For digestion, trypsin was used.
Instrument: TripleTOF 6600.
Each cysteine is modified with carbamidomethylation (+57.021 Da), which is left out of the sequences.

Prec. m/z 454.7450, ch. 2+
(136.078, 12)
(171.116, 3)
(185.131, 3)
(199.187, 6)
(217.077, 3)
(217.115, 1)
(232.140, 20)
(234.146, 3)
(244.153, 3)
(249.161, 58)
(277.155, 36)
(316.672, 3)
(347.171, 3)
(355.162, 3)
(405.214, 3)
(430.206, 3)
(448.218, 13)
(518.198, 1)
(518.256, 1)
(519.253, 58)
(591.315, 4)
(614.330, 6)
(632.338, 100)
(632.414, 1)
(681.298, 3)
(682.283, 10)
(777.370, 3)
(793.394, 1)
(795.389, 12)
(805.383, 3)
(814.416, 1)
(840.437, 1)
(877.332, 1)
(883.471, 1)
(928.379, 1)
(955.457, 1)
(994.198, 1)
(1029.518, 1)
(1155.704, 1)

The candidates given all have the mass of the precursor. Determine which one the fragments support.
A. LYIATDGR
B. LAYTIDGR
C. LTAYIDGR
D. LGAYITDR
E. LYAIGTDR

Select A (LYIATDGR).

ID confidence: confident, 99%
Peak annotations: {"immonium Y": 136.078, "int IA": 185.131, "y2": 232.140, "a2": 249.161, "b2": 277.155, "y6²⁺": 316.672, "y3": 347.171, "y4-H2O": 430.206, "y4": 448.218, "y5": 519.253, "y6-H2O": 614.330, "y6": 632.338, "y7": 795.389}